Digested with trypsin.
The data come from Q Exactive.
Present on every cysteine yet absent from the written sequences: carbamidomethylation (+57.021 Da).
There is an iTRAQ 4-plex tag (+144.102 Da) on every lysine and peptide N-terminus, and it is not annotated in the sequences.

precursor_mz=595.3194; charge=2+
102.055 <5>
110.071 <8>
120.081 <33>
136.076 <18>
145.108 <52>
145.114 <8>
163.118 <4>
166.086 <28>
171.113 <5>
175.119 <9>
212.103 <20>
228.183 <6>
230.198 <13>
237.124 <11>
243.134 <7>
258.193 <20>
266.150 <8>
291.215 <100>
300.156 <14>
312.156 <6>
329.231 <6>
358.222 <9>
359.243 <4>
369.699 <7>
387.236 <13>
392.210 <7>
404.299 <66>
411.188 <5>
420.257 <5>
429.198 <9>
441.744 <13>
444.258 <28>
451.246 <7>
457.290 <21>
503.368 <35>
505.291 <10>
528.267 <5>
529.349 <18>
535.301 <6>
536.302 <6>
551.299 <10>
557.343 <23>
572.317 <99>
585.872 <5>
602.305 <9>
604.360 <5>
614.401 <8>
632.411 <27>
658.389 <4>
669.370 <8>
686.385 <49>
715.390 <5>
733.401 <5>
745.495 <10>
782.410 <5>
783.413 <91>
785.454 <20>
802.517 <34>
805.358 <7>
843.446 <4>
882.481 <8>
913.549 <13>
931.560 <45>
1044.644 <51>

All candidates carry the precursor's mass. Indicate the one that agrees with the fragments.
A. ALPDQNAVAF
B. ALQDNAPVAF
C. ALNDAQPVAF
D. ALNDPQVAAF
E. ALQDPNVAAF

Option E.

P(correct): 98%
Fragment ions:
166.086 y1
237.124 y2
329.231 b2
457.290 b3
572.317 b4
669.370 b5
783.413 b6
882.481 b7
120.081 imm F
145.108 intact tag